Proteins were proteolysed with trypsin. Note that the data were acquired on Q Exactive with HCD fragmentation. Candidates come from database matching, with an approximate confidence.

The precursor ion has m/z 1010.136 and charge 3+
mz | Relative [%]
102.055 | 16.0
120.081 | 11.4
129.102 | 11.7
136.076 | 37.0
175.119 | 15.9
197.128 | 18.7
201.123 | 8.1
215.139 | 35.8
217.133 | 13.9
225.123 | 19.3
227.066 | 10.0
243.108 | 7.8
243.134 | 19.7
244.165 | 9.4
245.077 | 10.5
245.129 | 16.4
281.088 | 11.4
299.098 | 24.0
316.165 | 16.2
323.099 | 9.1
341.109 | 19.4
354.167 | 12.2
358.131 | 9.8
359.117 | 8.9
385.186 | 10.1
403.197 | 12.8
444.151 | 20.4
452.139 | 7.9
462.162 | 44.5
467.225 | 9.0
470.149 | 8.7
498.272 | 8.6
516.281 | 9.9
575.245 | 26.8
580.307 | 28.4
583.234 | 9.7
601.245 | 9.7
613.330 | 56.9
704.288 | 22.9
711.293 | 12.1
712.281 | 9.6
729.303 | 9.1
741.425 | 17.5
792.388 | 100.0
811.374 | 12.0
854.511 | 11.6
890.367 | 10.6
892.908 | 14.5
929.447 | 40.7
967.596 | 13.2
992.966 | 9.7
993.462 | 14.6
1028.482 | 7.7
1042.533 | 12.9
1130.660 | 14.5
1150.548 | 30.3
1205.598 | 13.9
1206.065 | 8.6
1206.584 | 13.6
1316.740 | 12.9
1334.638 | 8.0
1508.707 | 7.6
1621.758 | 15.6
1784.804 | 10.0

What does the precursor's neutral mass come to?
The calculation (m/z − 1.00728) × 3 returns 3027.386 Da.

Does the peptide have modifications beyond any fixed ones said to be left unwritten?
No modification to report.

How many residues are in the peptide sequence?
The peptide is 25 residues long.

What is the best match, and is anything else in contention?
#1 ELEDNQPFASLYGTEEYLHPDLYER | very high, 99%

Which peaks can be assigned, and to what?
  792.388 y6
  929.447 y7
  136.076 immonium Y
  215.139 a2
  1150.548 y19(2+)
  580.307 y4
  243.134 b2
  341.109 internal-EDN-18
  225.123 b2-18
  245.129 internal-PF
  316.165 internal-PFA
  102.055 a1
  175.119 y1
  1621.758 y13
  993.462 y16(2+) isotope
  892.908 y14(2+)
  217.133 internal-PF-28
  1205.598 y9
  1042.533 y8
  403.197 internal-PFAS
  354.167 b3-18
  711.293 b6-18
  811.374 y13(2+)
  120.081 immonium F
  245.077 internal-ED
  1784.804 y14
  227.066 internal-ED-18
  516.281 internal-PFASL
  992.966 y16(2+)
  601.245 b5
  583.234 b5-18
  712.281 b6-17
  729.303 b6
  467.225 y3
  359.117 internal-EDN
  1206.065 y20-17(2+)
  201.123 internal-SL
  1334.638 y10
  243.108 internal-NQ
  1028.482 y17(2+)

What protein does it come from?
SD10041p (IKKepsilon, Q86PE7), residues 166 to 190.

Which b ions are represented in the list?
b2, b5 and b6.